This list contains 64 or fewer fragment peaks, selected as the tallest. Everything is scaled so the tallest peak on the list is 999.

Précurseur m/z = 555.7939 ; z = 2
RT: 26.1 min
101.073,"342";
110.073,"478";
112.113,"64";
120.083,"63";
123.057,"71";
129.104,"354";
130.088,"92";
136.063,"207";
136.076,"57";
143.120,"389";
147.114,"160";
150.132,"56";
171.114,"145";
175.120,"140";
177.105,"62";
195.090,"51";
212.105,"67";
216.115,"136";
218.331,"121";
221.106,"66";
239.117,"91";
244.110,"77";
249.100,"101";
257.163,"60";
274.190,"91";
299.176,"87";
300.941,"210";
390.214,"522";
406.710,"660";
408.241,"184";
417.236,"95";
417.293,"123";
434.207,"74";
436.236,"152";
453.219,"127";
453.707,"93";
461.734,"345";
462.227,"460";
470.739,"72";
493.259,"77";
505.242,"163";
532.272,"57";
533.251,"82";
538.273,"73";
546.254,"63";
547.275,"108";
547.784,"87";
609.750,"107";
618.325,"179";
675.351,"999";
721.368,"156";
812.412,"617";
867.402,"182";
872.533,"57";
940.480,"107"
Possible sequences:
1. GIQHGLDAGSR [99%]
Mods: none
Theoretical neutral mass: 1109.5578 Da
Peaks accounted for:
ion	m/z
y7	675.35
y8^2	406.71
y8	812.41
y4	390.21
imm. H	110.07
y9-17^2	462.23
a2	143.12
y9-18^2	461.73
imm. Q	101.07
a4	408.24
y6	618.33
y5	505.24
b7	721.37
b4	436.24
b2	171.11
y1	175.12
prec-17^2	547.28
y9	940.48
b3	299.18
b5	493.26
y9^2	470.74
int HG	195.09

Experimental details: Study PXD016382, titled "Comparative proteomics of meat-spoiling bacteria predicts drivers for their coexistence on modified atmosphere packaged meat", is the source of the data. Digestion was done with trypsin. Spectra were recorded on Q Exactive HF-X using HCD fragmentation.